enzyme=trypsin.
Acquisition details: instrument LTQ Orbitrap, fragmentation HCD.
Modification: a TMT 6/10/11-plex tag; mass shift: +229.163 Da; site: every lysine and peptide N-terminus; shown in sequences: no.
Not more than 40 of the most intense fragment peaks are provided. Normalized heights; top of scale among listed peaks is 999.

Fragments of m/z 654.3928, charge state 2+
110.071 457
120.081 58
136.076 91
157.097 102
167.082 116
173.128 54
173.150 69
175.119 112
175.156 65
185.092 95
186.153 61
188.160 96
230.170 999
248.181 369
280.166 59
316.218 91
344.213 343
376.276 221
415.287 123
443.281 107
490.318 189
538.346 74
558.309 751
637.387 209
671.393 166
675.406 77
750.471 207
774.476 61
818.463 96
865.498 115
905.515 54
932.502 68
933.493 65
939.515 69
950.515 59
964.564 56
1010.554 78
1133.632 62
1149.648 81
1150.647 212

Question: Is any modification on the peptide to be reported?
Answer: Modifications to report: none.

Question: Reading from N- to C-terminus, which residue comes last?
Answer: The residue is lysine (K).

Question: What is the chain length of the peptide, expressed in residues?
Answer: Residues: 7.

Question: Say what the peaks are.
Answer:
y1: 376.276
y2: 490.318
y3: 637.387
y4: 750.471
y5: 865.498
y6: 964.564
b1: 344.213
b2: 443.281
b3: 558.309
b4: 671.393
b5: 818.463
b6: 932.502
a1: 316.218
a2: 415.287
Imm-F: 120.081
intact tag: 230.170

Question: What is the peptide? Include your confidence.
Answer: NVDIFNK (confidence 99%)

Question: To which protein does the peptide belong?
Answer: Sentrin-specific protease 3 (SENP3, Q9H4L4), residues 447 to 453.

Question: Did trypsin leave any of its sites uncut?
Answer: The peptide contains none.

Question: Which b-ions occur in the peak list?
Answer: b1, b2, b3, b4, b5 and b6.